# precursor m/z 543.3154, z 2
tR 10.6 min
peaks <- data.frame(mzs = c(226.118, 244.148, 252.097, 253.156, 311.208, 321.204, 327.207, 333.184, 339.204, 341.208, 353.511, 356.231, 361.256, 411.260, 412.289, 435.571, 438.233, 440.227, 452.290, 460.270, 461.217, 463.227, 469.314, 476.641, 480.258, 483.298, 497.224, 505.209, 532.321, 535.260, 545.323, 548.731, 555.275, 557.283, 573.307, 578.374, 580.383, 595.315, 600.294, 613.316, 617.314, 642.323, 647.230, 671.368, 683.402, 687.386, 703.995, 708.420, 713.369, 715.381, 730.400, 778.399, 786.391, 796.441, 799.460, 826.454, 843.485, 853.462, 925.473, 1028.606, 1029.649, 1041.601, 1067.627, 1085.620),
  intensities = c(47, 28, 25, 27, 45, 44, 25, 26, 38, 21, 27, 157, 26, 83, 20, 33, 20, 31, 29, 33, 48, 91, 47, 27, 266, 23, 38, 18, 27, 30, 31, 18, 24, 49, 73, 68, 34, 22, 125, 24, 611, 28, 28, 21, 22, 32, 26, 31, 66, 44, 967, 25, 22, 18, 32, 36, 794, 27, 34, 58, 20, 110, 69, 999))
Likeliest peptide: GK[Carbamidomethyl]IIHFGTR (likely) or [Carbamidomethyl]-GKIIHFGTR (unlikely)
Positional isomers that this scan does not fully resolve.
Precursor neutral mass: 1084.616 Da
Ion assignments (best match): 333.184 [y3 +GTR], 480.258 [y4 +F], 617.314 [y5 +H], 730.400 [y6 +I], 843.485 [y7 +I], 1028.606 [y8 +K[Carbamidomethyl]], 356.231 [b3 +GK[Carbamidomethyl]I], 469.314 [b4 +I], 463.227 [y4-NH3], 600.294 [y5-NH3], 713.369 [y6-NH3], 826.454 [y7-NH3], 226.118 [b2-NH3], 339.204 [b3-NH3], 452.290 [b4-NH3], 1085.620 [prec]

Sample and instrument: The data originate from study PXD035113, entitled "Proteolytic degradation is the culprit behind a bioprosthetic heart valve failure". Source species: Homo sapiens. Proteins were proteolysed with trypsin. MS used: maXis.